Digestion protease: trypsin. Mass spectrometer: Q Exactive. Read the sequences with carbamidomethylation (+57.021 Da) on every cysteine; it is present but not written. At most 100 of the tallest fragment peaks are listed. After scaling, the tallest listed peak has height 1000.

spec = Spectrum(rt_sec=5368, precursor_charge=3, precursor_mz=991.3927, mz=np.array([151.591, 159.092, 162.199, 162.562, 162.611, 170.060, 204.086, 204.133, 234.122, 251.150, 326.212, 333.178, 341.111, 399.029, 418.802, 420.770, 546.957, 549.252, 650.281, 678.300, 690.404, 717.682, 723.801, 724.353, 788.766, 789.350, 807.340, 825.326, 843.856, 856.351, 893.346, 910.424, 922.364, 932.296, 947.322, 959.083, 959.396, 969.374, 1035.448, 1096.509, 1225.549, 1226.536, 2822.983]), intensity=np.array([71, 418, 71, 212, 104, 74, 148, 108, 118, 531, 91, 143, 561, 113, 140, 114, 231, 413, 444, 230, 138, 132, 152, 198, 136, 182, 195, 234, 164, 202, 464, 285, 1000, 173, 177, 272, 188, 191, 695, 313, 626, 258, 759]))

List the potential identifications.
LHKTEDGEWEWS(ph)DDELDEESEEGK
Conf.: almost certain, 99%

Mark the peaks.
y2	204.133
y3	333.178
y5	549.252
y6	678.300
y7	807.340
y8	922.364
y9	1035.448
b2	251.150
b6	724.353
b8	910.424
b9	1096.509
b10	1225.549
b15++	969.374
y14-H3PO4++	825.326
immonium W	159.092

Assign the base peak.
m/z 922.364 is y8: the last 8 residues (DEESEEGK), charge 1+.